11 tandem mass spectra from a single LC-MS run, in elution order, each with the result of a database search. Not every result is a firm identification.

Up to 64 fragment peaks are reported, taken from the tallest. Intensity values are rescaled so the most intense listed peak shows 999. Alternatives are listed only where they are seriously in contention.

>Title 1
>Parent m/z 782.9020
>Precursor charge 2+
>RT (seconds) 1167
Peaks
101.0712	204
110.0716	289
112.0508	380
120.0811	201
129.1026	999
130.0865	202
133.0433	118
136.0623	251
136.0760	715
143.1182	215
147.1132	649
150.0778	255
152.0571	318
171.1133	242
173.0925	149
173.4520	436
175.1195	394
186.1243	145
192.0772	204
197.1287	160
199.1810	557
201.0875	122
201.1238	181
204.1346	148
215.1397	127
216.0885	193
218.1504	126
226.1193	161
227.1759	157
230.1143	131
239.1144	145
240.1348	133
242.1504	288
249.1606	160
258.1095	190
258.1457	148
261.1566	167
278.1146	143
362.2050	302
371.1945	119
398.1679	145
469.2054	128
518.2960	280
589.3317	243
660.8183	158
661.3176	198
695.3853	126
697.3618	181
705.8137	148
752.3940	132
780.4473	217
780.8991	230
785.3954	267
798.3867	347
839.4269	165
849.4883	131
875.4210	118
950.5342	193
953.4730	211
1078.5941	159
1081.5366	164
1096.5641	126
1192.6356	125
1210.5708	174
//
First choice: LIQEQNSYAGVTNK
ID confidence: 0.50
Lower-ranked matches: LLQEQNSYAGVTNK - 0.50
These differ only by I and L, which have the same mass.
Neutral mass: 1563.789 Da
Peak labels (first sequence): 101.0712 is immonium Q, 129.1026 is y1-H2O, 130.0865 is y1-NH3, 136.0760 is immonium Y, 147.1132 is y1, 199.1810 is a2, 227.1759 is b2, 240.1348 is internal-GVT-H2O, 258.1457 is internal-GVT, 261.1566 is y2, 362.2050 is y3, 371.1945 is internal-IQE, 518.2960 is y5, 589.3317 is y6, 660.8183 is y12-H2O 2+, 661.3176 is y12-H2O 2+ M+1, 752.3940 is y7, 839.4269 is y8, 953.4730 is y9, 1081.5366 is y10, 1210.5708 is y11

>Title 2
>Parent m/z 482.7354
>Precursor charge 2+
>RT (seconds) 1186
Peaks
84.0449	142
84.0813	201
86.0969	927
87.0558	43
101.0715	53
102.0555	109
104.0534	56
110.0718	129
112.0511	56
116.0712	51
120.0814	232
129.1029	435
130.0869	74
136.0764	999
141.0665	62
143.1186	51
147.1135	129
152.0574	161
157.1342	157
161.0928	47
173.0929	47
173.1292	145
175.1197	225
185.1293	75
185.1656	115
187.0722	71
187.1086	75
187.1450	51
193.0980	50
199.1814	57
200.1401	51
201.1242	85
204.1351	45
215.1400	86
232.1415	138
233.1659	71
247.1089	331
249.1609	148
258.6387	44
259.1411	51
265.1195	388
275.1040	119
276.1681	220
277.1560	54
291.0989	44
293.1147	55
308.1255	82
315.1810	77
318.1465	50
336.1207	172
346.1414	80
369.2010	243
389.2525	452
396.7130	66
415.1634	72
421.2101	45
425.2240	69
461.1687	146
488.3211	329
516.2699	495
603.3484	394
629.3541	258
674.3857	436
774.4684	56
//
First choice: N(deam)GYLFHGR
ID confidence: 0.99
Calculated monoisotopic mass: 963.4563 Da
Neutral mass: 963.456 Da
Peak labels: 86.0969 is immonium L/I, 110.0718 is immonium H, 120.0814 is immonium F, 136.0764 is immonium Y, 175.1197 is y1, 232.1415 is y2, 258.6387 is y4 2+, 308.1255 is a3, 315.1810 is y5 2+, 336.1207 is b3, 369.2010 is y3, 396.7130 is y6 2+, 425.2240 is y7 2+, 516.2699 is y4, 629.3541 is y5

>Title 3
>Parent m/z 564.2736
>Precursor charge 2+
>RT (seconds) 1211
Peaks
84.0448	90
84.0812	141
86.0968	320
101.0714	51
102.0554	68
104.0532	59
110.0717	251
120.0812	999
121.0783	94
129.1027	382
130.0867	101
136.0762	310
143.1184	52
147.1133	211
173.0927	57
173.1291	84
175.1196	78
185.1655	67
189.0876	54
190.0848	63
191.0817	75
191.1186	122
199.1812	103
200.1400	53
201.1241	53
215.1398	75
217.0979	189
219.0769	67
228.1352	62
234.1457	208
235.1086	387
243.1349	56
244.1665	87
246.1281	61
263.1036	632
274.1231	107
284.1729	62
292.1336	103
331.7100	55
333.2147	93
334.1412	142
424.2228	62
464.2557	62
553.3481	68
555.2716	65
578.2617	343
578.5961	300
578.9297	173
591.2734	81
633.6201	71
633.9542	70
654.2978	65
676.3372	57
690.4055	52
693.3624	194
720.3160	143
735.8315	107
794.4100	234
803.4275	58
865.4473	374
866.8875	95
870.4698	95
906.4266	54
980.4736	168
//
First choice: FDATQTMVSK
ID confidence: 0.99
Calculated monoisotopic mass: 1126.5329 Da
Neutral mass: 1126.533 Da
Specificity: one end was not made by the enzyme
Peak labels: 84.0448 is immonium Q-NH3, 84.0812 is immonium K-NH3, 101.0714 is immonium Q, 104.0532 is immonium M, 120.0812 is immonium F, 129.1027 is y1-H2O, 130.0867 is y1-NH3, 147.1133 is y1, 173.0927 is internal-AT, 234.1457 is y2, 235.1086 is a2, 263.1036 is b2, 333.2147 is y3, 334.1412 is b3, 424.2228 is y8-H2O 2+, 464.2557 is y4, 555.2716 is precursor-H2O 2+, 676.3372 is y6-NH3, 693.3624 is y6, 794.4100 is y7, 865.4473 is y8, 980.4736 is y9

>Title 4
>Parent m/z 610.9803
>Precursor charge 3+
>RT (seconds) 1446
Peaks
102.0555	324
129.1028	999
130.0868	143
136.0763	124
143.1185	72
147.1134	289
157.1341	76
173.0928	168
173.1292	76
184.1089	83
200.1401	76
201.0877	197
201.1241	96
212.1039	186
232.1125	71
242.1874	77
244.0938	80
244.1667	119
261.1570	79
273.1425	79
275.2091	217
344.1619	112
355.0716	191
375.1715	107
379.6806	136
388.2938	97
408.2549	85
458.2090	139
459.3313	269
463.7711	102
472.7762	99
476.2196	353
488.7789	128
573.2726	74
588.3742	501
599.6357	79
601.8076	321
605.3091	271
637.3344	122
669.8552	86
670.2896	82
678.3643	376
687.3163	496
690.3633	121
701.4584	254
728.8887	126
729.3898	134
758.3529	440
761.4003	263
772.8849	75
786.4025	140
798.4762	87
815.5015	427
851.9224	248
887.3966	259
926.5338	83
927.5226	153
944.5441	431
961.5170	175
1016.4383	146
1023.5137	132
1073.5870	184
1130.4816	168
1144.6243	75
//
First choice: no confident match
Neutral mass: 1829.919 Da

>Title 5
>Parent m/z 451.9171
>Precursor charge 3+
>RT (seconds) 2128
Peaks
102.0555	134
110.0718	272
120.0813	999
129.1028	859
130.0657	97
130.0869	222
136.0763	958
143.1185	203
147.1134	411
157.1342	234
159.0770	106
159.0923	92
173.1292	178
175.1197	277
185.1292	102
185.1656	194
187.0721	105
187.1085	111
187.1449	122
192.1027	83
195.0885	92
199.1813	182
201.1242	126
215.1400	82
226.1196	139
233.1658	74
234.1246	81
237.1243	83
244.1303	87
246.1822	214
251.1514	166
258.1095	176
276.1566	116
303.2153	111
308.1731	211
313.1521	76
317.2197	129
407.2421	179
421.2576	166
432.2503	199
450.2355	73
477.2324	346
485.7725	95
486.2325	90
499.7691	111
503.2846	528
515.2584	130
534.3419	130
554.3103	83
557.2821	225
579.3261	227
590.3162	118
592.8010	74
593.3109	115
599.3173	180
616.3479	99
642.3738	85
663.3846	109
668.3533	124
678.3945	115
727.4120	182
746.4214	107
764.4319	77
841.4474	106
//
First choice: LHGILETLSNKE
ID confidence: 0.99
Calculated monoisotopic mass: 1352.7300 Da
Neutral mass: 1352.729 Da
Specificity: one end was not made by the enzyme
Peak labels: 102.0555 is immonium E, 110.0718 is immonium H, 251.1514 is b2, 276.1566 is y2, 308.1731 is b3, 421.2576 is b4, 477.2324 is y4, 534.3419 is b5, 590.3162 is y5, 663.3846 is b6, 746.4214 is b7-H2O, 764.4319 is b7

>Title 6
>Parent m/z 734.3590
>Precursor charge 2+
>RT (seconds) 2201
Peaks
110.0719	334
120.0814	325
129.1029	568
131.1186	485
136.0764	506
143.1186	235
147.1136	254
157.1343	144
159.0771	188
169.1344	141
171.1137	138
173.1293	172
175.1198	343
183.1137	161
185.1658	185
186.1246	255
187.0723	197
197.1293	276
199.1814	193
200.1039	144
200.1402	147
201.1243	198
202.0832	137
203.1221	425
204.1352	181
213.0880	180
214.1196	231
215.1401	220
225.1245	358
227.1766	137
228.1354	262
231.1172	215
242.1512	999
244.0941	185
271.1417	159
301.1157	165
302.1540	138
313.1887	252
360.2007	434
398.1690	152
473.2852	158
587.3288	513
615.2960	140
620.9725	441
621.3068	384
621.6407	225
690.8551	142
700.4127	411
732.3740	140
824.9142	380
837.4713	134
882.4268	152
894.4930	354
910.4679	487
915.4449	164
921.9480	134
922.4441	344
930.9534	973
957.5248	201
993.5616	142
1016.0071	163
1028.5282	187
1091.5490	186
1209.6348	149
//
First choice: INSNEPGFYLEGK
ID confidence: 0.60
Lower-ranked matches: another sequence or form - 0.40
Neutral mass: 1466.703 Da
Peak labels: 120.0814 is immonium F, 129.1029 is y1-H2O, 136.0764 is immonium Y, 147.1136 is y1, 186.1246 is y2-H2O, 200.1402 is a2, 204.1352 is y2, 228.1354 is b2, 910.4679 is y8

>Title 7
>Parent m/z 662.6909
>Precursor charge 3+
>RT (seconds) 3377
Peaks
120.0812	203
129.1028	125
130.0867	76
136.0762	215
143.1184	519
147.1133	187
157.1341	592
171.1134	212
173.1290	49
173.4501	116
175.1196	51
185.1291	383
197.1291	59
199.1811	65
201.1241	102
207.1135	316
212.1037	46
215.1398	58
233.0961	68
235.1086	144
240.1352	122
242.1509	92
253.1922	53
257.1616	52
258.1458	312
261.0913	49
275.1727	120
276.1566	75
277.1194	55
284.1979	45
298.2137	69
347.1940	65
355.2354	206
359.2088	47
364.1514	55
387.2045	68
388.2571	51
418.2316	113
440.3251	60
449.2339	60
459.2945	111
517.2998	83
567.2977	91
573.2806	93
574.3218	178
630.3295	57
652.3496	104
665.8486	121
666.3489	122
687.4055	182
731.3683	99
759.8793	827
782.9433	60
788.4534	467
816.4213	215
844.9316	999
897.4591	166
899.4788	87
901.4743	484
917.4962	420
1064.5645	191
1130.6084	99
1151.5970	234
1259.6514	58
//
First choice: unidentified
Neutral mass: 1985.051 Da

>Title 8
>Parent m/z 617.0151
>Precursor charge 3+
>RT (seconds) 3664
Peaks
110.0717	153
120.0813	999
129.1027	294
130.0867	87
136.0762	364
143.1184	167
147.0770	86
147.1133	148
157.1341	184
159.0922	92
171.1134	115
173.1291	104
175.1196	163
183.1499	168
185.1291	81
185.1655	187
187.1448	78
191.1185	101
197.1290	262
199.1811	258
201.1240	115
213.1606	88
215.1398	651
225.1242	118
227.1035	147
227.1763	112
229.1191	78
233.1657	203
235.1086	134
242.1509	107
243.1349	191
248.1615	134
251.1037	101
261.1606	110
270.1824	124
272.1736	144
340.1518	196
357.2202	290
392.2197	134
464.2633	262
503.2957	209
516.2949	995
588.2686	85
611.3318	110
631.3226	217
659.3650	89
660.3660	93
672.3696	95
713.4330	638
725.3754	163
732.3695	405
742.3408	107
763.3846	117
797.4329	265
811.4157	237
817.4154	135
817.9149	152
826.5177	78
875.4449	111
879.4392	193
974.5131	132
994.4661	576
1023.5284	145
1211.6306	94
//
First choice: FAIHTLNPELPIASAVR
ID confidence: 0.80
Lower-ranked matches: another sequence or form - 0.20
Neutral mass: 1848.023 Da
Peak labels: 110.0717 is immonium H, 120.0813 is immonium F, 175.1196 is y1, 191.1185 is a2, 357.2202 is y7 2+, 503.2957 is y5, 713.4330 is y7, 797.4329 is b7, 826.5177 is y8, 1023.5284 is b9

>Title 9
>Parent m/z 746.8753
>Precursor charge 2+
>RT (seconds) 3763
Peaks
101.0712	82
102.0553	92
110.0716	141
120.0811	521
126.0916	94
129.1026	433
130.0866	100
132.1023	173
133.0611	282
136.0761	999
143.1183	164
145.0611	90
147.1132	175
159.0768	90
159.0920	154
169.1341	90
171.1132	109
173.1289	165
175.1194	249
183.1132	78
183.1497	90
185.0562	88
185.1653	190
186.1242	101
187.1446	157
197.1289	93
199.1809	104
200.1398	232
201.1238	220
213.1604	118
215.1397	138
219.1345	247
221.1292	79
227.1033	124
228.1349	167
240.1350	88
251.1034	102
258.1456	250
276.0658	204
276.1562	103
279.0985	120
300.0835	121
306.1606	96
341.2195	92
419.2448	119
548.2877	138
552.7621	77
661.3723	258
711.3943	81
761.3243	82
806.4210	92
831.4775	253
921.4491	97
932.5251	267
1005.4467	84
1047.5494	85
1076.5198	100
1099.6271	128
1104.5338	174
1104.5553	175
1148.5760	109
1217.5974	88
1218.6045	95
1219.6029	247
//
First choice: YDDPNRPFVLGSL
ID confidence: 0.99
Calculated monoisotopic mass: 1491.7358 Da
Neutral mass: 1491.736 Da
Specificity: one end was not made by the enzyme
Peak labels: 120.0811 is immonium F, 132.1023 is y1, 136.0761 is immonium Y, 201.1238 is y2-H2O, 219.1345 is y2, 251.1034 is a2, 258.1456 is y3-H2O, 276.1562 is y3, 279.0985 is b2, 552.7621 is b9 2+, 711.3943 is internal-PNRPFV, 761.3243 is b6, 1005.4467 is b8, 1099.6271 is y10, 1217.5974 is b10, 1218.6045 is b10 M+1

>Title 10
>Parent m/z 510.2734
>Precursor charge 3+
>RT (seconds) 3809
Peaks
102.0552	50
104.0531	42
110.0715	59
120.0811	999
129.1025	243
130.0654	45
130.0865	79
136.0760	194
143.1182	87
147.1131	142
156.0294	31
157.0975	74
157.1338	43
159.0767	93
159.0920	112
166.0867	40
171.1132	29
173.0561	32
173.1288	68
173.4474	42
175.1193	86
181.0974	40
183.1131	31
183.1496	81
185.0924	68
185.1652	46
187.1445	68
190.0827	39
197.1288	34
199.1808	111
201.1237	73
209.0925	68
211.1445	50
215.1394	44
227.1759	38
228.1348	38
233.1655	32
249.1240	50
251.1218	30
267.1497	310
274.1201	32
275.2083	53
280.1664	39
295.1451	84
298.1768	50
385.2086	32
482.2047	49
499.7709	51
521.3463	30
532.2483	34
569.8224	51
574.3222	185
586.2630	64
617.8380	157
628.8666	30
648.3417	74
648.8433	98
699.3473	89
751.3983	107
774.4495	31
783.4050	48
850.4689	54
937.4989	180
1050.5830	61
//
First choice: FFSPLSVDDFVKK
ID confidence: 0.75
Lower-ranked matches: another sequence or form - 0.25
Neutral mass: 1527.798 Da
Peak labels: 120.0811 is immonium F, 129.1025 is y1-H2O, 130.0865 is y1-NH3, 147.1131 is y1, 157.0975 is internal-SP-CO, 173.1288 is internal-LS-CO, 183.1131 is internal-LS-H2O, 183.1496 is internal-PL-CO, 185.0924 is internal-SP, 201.1237 is internal-LS, 211.1445 is internal-PL, 267.1497 is a2, 275.2083 is y2, 280.1664 is internal-SPL-H2O, 295.1451 is b2, 298.1768 is internal-SPL, 385.2086 is internal-SPLS, 521.3463 is y4, 574.3222 is y10 2+, 617.8380 is y11 2+, 751.3983 is y6, 850.4689 is y7, 937.4989 is y8, 1050.5830 is y9

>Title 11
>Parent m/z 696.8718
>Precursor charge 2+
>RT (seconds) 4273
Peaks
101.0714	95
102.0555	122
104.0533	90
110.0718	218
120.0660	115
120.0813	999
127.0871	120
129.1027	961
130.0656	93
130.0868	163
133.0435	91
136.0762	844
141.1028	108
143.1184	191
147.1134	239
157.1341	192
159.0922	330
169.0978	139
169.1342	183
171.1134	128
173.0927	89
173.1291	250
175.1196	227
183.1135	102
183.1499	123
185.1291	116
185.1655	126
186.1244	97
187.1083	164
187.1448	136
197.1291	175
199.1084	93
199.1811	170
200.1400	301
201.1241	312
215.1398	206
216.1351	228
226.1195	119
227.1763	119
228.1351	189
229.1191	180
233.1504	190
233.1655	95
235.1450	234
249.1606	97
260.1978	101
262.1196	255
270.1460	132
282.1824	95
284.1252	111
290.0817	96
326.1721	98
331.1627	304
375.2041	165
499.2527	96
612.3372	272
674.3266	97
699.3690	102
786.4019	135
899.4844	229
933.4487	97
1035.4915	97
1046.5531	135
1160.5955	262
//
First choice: SKDPALSSLFNLT
ID confidence: 0.99
Calculated monoisotopic mass: 1391.7296 Da
Neutral mass: 1391.729 Da
Specificity: one end was not made by the enzyme
Peak labels: 102.0555 is y1-H2O, 120.0660 is y1, 120.0813 is immonium F, 199.1084 is b2-NH3, 215.1398 is y2-H2O, 216.1351 is b2, 233.1504 is y2, 282.1824 is internal-PAL, 284.1252 is internal-DPA, 331.1627 is b3, 375.2041 is internal-LFN, 499.2527 is b5, 612.3372 is b6, 699.3690 is b7, 786.4019 is b8, 899.4844 is b9, 1046.5531 is b10, 1160.5955 is b11

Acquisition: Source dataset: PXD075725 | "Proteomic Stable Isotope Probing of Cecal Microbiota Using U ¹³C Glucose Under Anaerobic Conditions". Sample conditions: organism: mouse cecal microbiota; treatment: 100% U-13C glucose labelling; medium: deoxygenated M9 medium with 0.3 g/L sodium thioglycolate; setting: anaerobic incubation. The peptides come from proteins digested with trypsin. Acquired on Orbitrap Fusion Lumos with HCD.